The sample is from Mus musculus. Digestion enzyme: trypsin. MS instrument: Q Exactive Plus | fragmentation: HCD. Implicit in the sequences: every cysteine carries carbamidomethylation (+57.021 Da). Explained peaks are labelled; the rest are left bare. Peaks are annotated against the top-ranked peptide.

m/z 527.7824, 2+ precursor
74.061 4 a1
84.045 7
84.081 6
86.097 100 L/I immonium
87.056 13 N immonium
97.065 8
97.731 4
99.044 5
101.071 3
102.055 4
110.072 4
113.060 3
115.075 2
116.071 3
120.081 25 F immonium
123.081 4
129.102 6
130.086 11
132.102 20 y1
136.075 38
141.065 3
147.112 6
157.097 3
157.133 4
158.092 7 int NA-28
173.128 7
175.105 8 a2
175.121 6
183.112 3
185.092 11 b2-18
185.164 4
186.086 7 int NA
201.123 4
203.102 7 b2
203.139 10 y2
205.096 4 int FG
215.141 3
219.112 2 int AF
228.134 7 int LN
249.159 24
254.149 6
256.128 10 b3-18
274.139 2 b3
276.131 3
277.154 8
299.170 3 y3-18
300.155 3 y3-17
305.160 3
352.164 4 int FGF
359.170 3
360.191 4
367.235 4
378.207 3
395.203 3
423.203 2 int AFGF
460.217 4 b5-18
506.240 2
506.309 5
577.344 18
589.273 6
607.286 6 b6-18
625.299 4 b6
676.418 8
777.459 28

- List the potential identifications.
  - TTAFGFLNAL, 99%

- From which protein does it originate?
  Synaptic vesicle glycoprotein 2A (Sv2a, Q9JIS5), residues 683 to 692.

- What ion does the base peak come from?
  The ion at m/z 86.097 is L/I immonium, corresponding to the immonium ion of leucine or isoleucine.

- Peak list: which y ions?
  y1 and y2.